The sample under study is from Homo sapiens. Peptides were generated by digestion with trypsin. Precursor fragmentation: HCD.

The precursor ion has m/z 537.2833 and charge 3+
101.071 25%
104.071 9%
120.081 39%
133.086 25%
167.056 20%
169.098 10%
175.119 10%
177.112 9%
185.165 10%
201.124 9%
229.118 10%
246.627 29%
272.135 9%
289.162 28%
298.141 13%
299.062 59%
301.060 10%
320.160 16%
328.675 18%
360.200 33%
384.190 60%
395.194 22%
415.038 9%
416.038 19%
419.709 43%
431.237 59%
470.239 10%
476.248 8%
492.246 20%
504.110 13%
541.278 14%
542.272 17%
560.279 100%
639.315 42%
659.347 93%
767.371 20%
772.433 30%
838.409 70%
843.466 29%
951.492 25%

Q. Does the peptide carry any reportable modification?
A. No reportable modification.

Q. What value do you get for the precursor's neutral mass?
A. From (m/z − 1.00728) × 3 we get 1608.828 Da.

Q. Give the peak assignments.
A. {"imm(Q)": 101.07, "imm(F)": 120.08, "b2": 169.10, "y1": 175.12, "internal VE-CO": 201.12, "internal VE": 229.12, "y3-NH3": 272.14, "y3": 289.16, "b3": 298.14, "y4": 360.20, "b4": 395.19, "y5": 431.24, "internal PPFQ": 470.24, "b5": 492.25, "internal PPFQA": 541.28, "y6-H2O": 542.27, "y6": 560.28, "b6": 639.32, "y7": 659.35, "b7": 767.37, "y8": 772.43, "b8": 838.41, "y9": 843.47, "b9": 951.49}

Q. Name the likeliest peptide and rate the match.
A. PAEPPFQALVEAAGGR - near certain, 99%

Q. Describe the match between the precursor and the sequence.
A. Taking 537.2826 as the calculated m/z, the error equals +1.3 ppm.